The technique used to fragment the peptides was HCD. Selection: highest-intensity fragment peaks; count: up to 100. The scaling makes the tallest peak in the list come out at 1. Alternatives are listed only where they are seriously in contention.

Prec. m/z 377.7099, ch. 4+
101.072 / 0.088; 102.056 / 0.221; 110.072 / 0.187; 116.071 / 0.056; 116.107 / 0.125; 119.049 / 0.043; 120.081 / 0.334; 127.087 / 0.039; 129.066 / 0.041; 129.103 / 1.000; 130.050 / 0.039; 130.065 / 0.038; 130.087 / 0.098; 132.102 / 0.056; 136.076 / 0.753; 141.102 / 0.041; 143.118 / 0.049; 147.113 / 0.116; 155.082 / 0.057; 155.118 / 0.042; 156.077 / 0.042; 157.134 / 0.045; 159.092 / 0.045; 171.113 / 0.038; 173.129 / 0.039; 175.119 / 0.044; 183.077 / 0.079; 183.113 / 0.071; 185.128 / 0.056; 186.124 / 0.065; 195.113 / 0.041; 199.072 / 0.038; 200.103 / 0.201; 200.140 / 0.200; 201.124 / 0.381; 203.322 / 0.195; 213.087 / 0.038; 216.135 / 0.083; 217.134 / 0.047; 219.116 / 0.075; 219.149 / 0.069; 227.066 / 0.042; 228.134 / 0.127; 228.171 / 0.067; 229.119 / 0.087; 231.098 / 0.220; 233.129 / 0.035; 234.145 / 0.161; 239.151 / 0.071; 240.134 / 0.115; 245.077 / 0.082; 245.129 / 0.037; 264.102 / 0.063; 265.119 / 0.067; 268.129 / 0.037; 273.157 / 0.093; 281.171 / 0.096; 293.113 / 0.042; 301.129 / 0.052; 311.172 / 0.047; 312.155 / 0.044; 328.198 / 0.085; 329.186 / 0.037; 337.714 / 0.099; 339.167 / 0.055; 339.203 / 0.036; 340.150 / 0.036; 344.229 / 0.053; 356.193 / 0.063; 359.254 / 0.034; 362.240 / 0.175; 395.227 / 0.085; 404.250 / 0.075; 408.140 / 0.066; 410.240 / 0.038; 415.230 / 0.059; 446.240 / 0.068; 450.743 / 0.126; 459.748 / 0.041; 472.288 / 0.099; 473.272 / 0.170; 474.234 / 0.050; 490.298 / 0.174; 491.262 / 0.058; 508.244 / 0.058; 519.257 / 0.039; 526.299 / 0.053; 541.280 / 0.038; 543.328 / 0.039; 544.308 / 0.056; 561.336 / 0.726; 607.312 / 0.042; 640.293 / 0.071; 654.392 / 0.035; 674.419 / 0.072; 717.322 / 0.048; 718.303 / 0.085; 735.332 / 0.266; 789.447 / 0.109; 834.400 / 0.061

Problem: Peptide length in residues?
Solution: Residue count: 13.

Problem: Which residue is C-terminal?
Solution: K, lysine.

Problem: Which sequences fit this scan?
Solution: VKAQYEDIAQKSK
Probability: 99%

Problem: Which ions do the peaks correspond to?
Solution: 129.103 y1-H2O, 136.076 imm(Y), 561.336 y5, 102.056 imm(E), 362.240 y3, 490.298 y4, 473.272 y4-NH3, 234.145 y2, 450.743 y8-H2O(2+), 147.113 y1, 789.447 y7, 472.288 y4-H2O, 337.714 y6(2+), 130.087 y1-NH3, 281.171 y5(2+), 101.072 imm(Q), 328.198 KAQ internal, 395.227 y7(2+), 216.135 y2-H2O, 674.419 y6, 228.171 b2, 408.140 YED internal, 834.400 b7, 415.230 AQKS internal, 491.262 KAQY internal, 544.308 y5-NH3, 344.229 y3-H2O, 141.102 b3-H2O(2+), 459.748 y8(2+), 543.328 y5-H2O, 410.240 b4-NH3, 541.280 y9(2+)

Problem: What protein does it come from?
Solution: Keratin, type II cytoskeletal 1 (KRT1, P04264), residues 354 to 366.

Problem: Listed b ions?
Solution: b2 and b7.